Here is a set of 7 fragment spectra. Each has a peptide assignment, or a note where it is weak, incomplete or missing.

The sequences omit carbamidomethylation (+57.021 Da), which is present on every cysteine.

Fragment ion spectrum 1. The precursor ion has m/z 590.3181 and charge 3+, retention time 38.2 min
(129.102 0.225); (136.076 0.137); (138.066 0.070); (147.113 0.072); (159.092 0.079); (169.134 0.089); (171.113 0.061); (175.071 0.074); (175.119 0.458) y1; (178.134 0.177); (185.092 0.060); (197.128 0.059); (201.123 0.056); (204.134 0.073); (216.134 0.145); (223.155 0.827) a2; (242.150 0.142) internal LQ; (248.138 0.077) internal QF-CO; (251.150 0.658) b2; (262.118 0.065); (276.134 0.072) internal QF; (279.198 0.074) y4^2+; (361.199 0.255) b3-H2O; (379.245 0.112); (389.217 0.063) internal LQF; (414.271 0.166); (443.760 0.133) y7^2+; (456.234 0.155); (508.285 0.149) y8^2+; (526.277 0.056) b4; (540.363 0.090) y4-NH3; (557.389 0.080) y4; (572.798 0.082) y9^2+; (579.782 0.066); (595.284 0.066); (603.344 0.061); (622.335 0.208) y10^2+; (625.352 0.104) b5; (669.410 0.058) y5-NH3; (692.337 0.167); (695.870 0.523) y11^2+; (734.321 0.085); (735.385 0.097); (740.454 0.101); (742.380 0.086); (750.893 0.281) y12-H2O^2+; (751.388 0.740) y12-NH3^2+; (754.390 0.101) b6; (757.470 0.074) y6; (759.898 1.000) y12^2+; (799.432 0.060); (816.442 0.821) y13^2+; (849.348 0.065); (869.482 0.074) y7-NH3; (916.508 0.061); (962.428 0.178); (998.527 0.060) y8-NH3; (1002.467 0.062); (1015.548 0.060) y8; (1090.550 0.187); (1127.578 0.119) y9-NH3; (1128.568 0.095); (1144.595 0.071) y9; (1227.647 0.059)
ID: HLQFVEEEAELLRR [very high]
Residues whose order the peaks leave open: A9-E10, L11-R13

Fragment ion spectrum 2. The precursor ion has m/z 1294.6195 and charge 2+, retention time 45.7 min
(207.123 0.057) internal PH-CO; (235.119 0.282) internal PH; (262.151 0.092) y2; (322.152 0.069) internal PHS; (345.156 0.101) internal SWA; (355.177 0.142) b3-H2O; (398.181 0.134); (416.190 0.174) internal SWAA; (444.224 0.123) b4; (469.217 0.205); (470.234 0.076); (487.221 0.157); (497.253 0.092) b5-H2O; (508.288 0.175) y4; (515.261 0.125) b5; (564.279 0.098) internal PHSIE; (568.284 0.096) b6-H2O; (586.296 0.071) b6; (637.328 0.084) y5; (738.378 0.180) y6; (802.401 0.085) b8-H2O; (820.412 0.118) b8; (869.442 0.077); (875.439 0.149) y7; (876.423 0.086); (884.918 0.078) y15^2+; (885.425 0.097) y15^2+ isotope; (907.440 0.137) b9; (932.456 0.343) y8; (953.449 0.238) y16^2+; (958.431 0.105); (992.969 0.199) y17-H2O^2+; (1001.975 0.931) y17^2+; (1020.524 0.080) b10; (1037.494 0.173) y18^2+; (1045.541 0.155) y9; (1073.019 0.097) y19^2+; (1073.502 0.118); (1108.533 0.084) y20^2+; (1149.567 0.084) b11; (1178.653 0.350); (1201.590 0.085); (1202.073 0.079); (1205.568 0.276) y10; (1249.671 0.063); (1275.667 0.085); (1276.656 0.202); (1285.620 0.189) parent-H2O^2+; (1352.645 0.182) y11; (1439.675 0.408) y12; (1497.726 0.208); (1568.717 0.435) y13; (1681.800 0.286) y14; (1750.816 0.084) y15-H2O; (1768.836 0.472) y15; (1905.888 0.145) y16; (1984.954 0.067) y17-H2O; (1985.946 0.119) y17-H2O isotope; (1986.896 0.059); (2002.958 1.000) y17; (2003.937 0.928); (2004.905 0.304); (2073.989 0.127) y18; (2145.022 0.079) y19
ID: VSWAAAPHSIESFCLGHTEFVSR [very high]
Residues whose order the peaks leave open: V1-W3, F20-V21, S22-R23

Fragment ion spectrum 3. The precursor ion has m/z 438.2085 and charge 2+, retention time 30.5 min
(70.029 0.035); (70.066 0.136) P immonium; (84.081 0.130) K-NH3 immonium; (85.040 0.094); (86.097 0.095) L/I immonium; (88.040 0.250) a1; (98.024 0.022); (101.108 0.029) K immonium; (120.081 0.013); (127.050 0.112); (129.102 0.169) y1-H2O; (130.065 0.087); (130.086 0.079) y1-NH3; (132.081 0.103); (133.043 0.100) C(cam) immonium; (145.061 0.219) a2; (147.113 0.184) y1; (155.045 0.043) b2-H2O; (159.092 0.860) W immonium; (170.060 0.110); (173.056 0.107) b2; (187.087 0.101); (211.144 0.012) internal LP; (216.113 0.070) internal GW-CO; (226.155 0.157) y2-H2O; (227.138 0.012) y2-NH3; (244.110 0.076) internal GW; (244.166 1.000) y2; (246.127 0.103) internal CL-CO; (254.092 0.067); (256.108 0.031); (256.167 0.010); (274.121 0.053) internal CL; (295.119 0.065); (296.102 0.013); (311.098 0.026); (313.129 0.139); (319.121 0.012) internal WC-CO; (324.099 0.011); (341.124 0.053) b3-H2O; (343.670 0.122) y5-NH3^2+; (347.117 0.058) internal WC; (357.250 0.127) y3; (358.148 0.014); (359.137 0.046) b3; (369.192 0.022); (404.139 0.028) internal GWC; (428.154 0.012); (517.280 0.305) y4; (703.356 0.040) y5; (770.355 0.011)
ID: DGWCLPK [very high]
Residues whose order the peaks leave open: D1-G2

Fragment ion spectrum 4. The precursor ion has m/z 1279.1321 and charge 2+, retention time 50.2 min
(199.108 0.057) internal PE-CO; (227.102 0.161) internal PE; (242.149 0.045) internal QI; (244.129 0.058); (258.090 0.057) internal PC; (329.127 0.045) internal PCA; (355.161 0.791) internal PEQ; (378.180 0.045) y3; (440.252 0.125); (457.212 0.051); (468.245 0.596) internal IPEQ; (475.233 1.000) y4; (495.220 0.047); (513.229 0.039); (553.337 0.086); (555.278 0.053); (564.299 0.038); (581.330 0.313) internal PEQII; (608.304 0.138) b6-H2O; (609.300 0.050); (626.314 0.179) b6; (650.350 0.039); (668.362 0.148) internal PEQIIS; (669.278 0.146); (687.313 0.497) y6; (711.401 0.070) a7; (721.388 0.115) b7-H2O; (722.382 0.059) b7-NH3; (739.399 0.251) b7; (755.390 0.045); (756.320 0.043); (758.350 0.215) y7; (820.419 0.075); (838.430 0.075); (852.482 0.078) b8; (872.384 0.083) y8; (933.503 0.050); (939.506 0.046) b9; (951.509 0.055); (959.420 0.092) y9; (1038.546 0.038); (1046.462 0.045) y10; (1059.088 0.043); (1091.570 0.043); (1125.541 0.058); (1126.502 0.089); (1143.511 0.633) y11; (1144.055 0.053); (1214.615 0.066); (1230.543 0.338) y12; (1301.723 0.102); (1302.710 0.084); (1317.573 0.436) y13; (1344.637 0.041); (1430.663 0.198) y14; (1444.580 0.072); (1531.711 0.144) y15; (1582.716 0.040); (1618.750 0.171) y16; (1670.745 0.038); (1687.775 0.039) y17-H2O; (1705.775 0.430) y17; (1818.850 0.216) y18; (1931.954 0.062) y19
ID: SAIPEQIISSTLSSPSSNAPDPCAK [very high]
Residues whose order the peaks leave open: S1-Q6, P20-D21, C23-K25

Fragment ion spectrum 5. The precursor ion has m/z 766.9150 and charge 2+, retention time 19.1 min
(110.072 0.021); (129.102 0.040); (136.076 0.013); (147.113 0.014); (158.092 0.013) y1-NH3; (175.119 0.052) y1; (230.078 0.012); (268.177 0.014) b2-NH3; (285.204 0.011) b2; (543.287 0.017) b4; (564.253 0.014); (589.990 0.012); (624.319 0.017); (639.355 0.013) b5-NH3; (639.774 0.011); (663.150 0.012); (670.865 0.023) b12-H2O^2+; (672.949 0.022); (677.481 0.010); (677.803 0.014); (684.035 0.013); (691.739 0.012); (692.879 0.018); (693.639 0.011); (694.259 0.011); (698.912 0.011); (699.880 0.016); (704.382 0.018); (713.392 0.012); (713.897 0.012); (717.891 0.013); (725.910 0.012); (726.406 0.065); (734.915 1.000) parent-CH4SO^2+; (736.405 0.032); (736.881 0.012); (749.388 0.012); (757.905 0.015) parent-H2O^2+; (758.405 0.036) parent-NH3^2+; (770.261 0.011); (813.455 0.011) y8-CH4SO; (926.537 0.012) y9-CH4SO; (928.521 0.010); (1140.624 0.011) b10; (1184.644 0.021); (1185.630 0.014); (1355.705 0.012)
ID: KREELSNVLAAM[Oxidation]R [high]
Residues whose order the peaks leave open: K1-R2, L5-A10, A11-M12

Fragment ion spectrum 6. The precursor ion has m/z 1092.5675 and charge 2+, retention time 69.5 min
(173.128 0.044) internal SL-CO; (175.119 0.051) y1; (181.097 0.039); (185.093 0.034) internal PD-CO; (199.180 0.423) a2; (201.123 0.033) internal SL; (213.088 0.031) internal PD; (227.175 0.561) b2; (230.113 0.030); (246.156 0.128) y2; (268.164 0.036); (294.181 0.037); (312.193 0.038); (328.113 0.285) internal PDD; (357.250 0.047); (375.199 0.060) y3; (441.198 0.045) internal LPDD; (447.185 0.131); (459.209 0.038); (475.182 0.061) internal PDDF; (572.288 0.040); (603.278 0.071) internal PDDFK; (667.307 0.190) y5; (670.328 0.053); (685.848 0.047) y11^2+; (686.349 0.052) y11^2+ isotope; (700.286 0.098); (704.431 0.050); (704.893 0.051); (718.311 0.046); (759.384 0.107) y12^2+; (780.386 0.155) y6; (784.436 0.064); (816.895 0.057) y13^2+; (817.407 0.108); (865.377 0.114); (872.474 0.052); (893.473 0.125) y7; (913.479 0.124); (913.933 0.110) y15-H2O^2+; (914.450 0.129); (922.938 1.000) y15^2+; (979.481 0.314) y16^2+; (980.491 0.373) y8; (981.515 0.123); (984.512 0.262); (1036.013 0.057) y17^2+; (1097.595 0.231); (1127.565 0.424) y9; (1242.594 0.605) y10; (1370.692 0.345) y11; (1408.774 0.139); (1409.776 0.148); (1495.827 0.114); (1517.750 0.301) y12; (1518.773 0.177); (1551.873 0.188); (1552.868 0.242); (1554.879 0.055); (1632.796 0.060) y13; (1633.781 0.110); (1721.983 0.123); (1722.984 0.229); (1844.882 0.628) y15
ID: LLLPDDFKDFSLLYEEAR [very high]
Residues whose order the peaks leave open: P4-D5, Y14-E15

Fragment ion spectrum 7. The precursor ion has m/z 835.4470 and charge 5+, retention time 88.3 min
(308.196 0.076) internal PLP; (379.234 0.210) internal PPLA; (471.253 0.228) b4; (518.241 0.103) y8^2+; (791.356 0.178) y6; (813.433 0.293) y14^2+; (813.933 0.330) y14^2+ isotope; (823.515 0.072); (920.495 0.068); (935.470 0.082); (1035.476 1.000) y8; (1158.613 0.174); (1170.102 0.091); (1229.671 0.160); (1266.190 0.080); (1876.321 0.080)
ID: DNKIPSDLLDKEFLPILQEEPLPPLALVPFTEEEQR [low]

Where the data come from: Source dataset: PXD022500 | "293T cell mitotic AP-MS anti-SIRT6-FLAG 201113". The sample under study is from Homo sapiens. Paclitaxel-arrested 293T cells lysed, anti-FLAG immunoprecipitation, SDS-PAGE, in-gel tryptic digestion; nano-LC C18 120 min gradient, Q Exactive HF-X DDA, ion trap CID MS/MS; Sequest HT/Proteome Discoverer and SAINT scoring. The protease used was trypsin. Tandem mass spectra were obtained by HCD.